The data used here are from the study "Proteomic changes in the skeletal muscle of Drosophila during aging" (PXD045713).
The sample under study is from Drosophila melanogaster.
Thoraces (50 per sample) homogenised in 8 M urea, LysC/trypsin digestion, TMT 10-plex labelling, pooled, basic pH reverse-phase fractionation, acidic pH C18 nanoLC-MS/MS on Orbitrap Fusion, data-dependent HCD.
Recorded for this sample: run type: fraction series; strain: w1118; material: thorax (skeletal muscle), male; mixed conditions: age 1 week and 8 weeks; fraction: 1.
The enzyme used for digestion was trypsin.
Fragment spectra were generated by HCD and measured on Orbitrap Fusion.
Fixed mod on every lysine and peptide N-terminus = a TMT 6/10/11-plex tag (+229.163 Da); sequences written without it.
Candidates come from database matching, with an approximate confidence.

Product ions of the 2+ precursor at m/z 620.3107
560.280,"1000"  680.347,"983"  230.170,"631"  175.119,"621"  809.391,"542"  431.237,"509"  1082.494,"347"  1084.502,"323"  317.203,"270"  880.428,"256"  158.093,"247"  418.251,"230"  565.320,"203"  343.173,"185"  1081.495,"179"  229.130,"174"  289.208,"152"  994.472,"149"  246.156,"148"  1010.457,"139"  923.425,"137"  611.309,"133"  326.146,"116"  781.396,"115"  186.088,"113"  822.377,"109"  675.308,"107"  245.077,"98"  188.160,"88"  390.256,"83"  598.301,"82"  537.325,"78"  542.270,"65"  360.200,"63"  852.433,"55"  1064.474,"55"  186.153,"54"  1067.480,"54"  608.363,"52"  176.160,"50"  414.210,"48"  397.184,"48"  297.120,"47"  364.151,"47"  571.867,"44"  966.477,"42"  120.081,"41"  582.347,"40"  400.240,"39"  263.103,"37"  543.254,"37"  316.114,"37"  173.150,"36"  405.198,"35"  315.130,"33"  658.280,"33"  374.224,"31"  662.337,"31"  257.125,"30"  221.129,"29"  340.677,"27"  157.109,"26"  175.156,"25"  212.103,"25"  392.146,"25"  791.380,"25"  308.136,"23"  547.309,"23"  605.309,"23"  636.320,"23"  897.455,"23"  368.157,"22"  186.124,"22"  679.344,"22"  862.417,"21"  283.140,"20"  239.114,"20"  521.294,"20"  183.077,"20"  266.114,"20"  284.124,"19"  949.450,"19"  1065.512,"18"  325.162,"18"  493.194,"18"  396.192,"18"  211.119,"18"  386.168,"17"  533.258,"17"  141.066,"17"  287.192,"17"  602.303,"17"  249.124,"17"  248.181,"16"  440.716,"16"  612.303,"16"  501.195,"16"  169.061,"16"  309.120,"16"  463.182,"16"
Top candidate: STFDEANAR
Reliability: almost certain, 99%
Modified residues: only the fixed ones
Chemical formula: C49[13C]4H83N14[15N]O19
Theoretical neutral mass: 1238.6094 Da
Precursor error: -2.1 ppm
Cleavages seen: 8 of 8
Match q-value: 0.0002
Protein match: Menage a trois, isoform A (metro, A1Z8G0)
Taxon: Drosophila melanogaster
Observed mass: 1238.607 Da
Peak identities:
- 120.08: imm. F
- 157.11: y1-18
- 158.09: y1-17
- 175.12: y1
- 186.09: internal-AN
- 221.13: internal-TF-28
- 229.13: y2-17
- 230.17: cleaved tag
- 245.08: internal-DE
- 246.16: y2
- 249.12: internal-TF
- 257.13: internal-ANA
- 263.10: internal-FD
- 289.21: a1
- 297.12: internal-EAN-18
- 315.13: internal-EAN
- 316.11: internal-DEA
- 317.20: b1
- 343.17: y3-17
- 360.20: y3
- 364.15: internal-TFD
- 386.17: internal-EANA
- 390.26: a2
- 392.15: internal-FDE
- 400.24: b2-18
- 414.21: y4-17
- 418.25: b2
- 431.24: y4
- 463.18: internal-FDEA
- 493.19: internal-TFDE
- 537.33: a3
- 542.27: y5-18
- 543.25: y5-17
- 547.31: b3-18
- 560.28: y5
- 565.32: b3
- 611.31: prec-18^2
- 658.28: y6-17
- 662.34: b4-18
- 675.31: y6
- 680.35: b4
- 781.40: a5
- 791.38: b5-18
- 809.39: b5
- 822.38: y7
- 852.43: a6
- 862.42: b6-18
- 880.43: b6
- 923.43: y8
- 966.48: a7
- 994.47: b7
- 1065.51: b8